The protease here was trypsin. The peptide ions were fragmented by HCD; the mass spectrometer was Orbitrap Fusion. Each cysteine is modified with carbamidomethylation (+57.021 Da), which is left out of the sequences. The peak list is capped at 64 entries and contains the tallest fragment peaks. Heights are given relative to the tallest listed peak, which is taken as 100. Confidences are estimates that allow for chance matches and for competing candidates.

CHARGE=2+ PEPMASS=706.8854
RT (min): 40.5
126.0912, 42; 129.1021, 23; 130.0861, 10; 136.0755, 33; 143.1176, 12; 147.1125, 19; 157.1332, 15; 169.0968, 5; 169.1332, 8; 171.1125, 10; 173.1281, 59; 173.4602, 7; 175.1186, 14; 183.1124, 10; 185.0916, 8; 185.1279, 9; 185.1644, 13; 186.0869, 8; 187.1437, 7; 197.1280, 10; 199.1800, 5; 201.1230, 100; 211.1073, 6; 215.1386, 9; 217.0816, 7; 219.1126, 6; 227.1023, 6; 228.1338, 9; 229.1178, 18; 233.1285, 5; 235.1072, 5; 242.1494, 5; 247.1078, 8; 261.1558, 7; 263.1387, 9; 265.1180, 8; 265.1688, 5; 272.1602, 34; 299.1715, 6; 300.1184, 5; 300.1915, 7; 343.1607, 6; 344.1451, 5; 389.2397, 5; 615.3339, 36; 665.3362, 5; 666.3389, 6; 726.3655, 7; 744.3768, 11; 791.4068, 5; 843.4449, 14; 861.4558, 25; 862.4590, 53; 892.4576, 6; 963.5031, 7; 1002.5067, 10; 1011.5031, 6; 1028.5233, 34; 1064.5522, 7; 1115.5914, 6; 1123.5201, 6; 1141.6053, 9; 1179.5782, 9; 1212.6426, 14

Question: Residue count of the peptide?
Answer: Residues: 13.

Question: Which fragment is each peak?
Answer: y1-H2O 129.1021, y1-NH3 130.0861, VA-CO internal 143.1176, y1 147.1125, AL-CO internal 157.1332, VA internal 171.1125, a2 173.1281, b2-H2O 183.1124, AL internal 185.1279, GQ internal 186.0869, b2 201.1230, VE-H2O internal 211.1073, EP internal 227.1023, QV internal 228.1338, VE internal 229.1178, ALG internal 242.1494, b3 272.1602, LGQ internal 299.1715, y3 389.2397, y5 615.3339, y6-H2O 726.3655, y6 744.3768, y7 843.4449, y9-NH3 1011.5031, y9 1028.5233, y10 1141.6053, y11 1212.6426

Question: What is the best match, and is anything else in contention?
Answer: TVALGQVEPELEK, 0.99

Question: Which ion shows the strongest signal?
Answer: The ion at m/z 201.1230 is b2, corresponding to the first 2 residues (TV), charge 1+.

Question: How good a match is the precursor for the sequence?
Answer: Calculated m/z: 706.8852; error: +0.3 ppm.

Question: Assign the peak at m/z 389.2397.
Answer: What appears at m/z 389.2397 is y3, namely the last 3 residues (LEK), charge 1+.